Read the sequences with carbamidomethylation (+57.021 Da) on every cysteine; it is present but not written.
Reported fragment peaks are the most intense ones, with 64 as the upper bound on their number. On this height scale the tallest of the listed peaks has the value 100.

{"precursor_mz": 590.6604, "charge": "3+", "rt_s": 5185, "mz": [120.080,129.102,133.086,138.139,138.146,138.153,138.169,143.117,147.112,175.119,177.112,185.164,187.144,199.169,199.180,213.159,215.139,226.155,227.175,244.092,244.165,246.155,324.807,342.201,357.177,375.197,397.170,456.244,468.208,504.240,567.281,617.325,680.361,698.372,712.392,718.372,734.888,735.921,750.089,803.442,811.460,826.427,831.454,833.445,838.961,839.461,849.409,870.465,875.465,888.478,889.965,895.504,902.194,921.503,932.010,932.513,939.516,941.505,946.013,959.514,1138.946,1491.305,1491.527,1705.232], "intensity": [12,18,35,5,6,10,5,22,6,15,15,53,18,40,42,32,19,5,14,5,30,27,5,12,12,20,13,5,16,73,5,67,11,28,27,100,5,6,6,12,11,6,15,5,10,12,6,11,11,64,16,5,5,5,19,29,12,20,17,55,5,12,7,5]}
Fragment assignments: 175.119 [y1], 246.155 [y2], 375.197 [y3], 504.240 [y4], 617.325 [y5], 718.372 [y6], 831.454 [y7], 888.478 [y8], 959.514 [y9], 213.159 [b2], 342.201 [b3], 698.372 [b7], 811.460 [b8], 939.516 [b10], 870.465 [y8-H2O], 941.505 [y9-H2O], 680.361 [b7-H2O], 921.503 [b10-H2O], 185.164 [a2], 187.144 [int. LT-CO], 215.139 [int. LT], 244.092 [int. GDA], 357.177 [int. LGDA]
Potential peptides:
1) VLELGDAIAGLTLEEAR	99%
Formula: C77H132N20O27 | Calculated monoisotopic mass: 1768.9571 Da | Error: +1.3 ppm | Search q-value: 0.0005 | Observed mass: 1768.959 Da | Residues whose order the peaks leave open: V1-L2, L4-A7

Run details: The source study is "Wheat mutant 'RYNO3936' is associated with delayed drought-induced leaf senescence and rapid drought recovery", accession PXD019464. Organism(s): Triticum aestivum. Recorded for this sample: material: leaf. Proteins were proteolysed with trypsin. Instrument: Orbitrap Fusion.